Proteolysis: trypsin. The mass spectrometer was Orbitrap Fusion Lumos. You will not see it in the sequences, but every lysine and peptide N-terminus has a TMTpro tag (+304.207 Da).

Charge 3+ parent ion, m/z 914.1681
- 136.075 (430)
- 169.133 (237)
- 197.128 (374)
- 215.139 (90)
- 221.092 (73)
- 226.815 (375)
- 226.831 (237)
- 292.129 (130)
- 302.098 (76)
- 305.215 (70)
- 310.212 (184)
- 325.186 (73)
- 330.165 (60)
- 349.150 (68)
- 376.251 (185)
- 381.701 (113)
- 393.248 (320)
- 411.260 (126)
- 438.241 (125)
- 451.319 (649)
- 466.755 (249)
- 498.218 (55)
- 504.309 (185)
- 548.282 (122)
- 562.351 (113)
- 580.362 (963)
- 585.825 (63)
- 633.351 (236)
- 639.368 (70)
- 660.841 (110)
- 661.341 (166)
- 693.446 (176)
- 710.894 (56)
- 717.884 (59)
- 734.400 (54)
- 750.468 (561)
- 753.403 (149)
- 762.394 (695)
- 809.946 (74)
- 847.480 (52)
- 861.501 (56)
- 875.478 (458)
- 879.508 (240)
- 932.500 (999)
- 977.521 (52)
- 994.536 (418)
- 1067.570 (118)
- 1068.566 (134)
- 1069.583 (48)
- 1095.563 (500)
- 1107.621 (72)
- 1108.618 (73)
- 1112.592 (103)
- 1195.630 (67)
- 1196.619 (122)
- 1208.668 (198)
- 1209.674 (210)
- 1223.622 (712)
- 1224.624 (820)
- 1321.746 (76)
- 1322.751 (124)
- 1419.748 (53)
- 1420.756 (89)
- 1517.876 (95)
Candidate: AQEELGYQPVITLDEGIEK
Estimated probability: 0.99
Modified residues: only the fixed ones; Formula: C110[13C]14H200N24[15N]4O40; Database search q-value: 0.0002; Residues whose order the peaks leave open: P9-V10
Assigned peaks: immonium Y = 136.08 | PV-CO internal = 169.13 | PV internal = 197.13 | IT internal = 215.14 | GY internal = 221.09 | YQ internal = 292.13 | DEG internal = 302.10 | tag ion = 305.22 | PVI internal = 310.21 | QPV internal = 325.19 | TLD internal = 330.17 | GYQ internal = 349.15 | b1 = 376.25 | PVIT internal = 411.26 | y1 = 451.32 | b2 = 504.31 | y2-H2O = 562.35 | y2 = 580.36 | b3 = 633.35 | PVITLD internal = 639.37 | y3 = 693.45 | a4 = 734.40 | y4 = 750.47 | b4 = 762.39 | a5 = 847.48 | y5-H2O = 861.50 | b5 = 875.48 | y5 = 879.51 | b6 = 932.50 | y6 = 994.54 | a7 = 1067.57 | a7 isotope = 1068.57 | b7 = 1095.56 | y7 = 1107.62 | y7 isotope = 1108.62 | a8 = 1195.63 | y8 = 1208.67 | y8 isotope = 1209.67 | b8 = 1223.62 | b8 isotope = 1224.62 | y9 = 1321.75 | b10 = 1419.75 | b10 isotope = 1420.76 | y11 = 1517.88